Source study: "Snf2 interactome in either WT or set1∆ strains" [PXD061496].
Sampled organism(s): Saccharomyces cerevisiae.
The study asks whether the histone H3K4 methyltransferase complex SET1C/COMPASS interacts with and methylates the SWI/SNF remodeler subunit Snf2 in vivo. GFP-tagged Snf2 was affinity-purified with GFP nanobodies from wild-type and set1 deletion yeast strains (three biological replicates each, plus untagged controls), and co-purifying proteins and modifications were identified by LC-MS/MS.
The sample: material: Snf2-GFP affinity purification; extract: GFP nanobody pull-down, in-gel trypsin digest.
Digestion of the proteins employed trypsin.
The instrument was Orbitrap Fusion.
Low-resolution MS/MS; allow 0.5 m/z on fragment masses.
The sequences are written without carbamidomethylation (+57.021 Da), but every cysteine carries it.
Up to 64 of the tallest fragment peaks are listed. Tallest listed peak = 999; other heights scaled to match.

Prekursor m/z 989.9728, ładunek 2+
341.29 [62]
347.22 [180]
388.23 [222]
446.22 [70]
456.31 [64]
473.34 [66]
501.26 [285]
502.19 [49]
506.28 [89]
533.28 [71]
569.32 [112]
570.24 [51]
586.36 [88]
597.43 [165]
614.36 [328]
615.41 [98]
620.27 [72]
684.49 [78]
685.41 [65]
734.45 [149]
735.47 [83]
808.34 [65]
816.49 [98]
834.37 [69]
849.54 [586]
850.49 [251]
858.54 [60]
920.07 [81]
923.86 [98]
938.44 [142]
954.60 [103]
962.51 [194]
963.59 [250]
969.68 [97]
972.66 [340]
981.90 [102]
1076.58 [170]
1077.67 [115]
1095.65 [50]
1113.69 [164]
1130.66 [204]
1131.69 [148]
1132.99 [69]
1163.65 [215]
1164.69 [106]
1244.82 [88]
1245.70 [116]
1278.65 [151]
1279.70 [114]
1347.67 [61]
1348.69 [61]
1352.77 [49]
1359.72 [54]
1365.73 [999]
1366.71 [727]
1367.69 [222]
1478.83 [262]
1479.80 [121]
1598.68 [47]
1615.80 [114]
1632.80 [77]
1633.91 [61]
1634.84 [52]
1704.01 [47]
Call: CLNLISDSNIN(deam)NSSVAEK
Chance of being right: 75%
Close rivals: CLNLISDSNINN(deam)SSVAEK - 25%
The site of the modification is ambiguous.
From protein: SWI/SNF complex subunit SWI3 (SWI3, P32591)
Fragment ions for the first candidate:
341.29 [62] (?)
347.22 [180] (y3)
388.23 [222] (b3)
446.22 [70] (y4)
456.31 [64] (?)
473.34 [66] (a4)
501.26 [285] (b4)
502.19 [49] (b4+i)
506.28 [89] (?)
533.28 [71] (y5)
569.32 [112] (?)
570.24 [51] (?)
586.36 [88] (a5)
597.43 [165] (b5-NH3)
614.36 [328] (b5)
615.41 [98] (b5+i)
620.27 [72] (y6)
684.49 [78] (b6-NH3)
685.41 [65] (?)
734.45 [149] (y7)
735.47 [83] (y7+i)
808.34 [65] (?)
816.49 [98] (b7)
834.37 [69] (?)
849.54 [586] (y8)
850.49 [251] (y8+i)
858.54 [60] (?)
920.07 [81] (?)
923.86 [98] (?)
938.44 [142] (?)
954.60 [103] (?)
962.51 [194] (y9)
963.59 [250] (?)
969.68 [97] (?)
972.66 [340] (?)
981.90 [102] (?)
1076.58 [170] (y10)
1077.67 [115] (y10+i)
1095.65 [50] (?)
1113.69 [164] (b10-NH3)
1130.66 [204] (b10)
1131.69 [148] (b10+i)
1132.99 [69] (?)
1163.65 [215] (y11)
1164.69 [106] (y11+i)
1244.82 [88] (?)
1245.70 [116] (b11)
1278.65 [151] (y12)
1279.70 [114] (y12+i)
1347.67 [61] (y13-H2O)
1348.69 [61] (y13-NH3)
1352.77 [49] (?)
1359.72 [54] (b12)
1365.73 [999] (y13)
1366.71 [727] (y13+i)
1367.69 [222] (?)
1478.83 [262] (y14)
1479.80 [121] (y14+i)
1598.68 [47] (?)
1615.80 [114] (b15-NH3)
1632.80 [77] (b15)
1633.91 [61] (b15+i)
1634.84 [52] (?)
1704.01 [47] (b16)